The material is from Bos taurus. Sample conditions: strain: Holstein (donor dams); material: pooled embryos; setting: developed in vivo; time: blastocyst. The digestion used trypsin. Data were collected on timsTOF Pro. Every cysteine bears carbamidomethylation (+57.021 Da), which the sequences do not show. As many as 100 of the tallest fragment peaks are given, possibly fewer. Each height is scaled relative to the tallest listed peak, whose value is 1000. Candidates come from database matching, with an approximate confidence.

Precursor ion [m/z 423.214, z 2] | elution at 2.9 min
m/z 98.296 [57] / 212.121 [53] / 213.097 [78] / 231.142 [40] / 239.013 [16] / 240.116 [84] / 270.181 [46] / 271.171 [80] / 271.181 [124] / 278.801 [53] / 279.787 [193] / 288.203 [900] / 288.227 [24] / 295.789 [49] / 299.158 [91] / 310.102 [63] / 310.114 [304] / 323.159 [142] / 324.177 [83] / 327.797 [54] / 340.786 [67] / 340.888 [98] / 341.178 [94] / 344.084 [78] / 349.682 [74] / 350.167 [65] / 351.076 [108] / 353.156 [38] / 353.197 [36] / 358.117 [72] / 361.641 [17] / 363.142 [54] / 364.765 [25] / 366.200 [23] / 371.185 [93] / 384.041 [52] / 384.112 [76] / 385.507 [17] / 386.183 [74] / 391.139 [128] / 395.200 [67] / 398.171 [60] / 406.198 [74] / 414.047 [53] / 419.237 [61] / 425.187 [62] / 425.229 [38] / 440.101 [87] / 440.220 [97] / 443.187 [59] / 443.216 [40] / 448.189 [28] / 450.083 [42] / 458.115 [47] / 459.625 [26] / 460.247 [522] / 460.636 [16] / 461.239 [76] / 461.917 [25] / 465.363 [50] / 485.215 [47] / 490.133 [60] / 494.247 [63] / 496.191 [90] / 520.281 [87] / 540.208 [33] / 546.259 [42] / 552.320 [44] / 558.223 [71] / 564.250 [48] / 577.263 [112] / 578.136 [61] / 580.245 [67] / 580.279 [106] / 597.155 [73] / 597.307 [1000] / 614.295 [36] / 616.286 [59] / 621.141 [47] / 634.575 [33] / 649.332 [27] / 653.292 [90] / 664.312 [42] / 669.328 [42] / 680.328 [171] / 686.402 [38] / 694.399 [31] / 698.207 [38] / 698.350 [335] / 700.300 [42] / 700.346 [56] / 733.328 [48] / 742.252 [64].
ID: FTHGDIR
P(correct): 95%
Formula: C37H56N12O11; Monoisotopic mass: 844.4192 Da; Intensity explained: 45%; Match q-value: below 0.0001; Source protein: Junctional adhesion molecule A (F11R, Q9XT56); Position in protein: 63-69; Precursor neutral mass: 844.413 Da; Order not shown by the fragments: G4-D5, I6-R7
Peak identities: 597.307: y5; 288.203: y2; 460.247: y4; 698.350: y6; 310.114: HGD internal; 271.181: y2-NH3; 580.279: y5-NH3; 299.158: y5++; 653.292: b6-H2O; 213.097: b4-H2O++; 349.682: y6++; 386.183: b3; 558.223: b5; 425.187: b4-H2O; 443.216: y4-NH3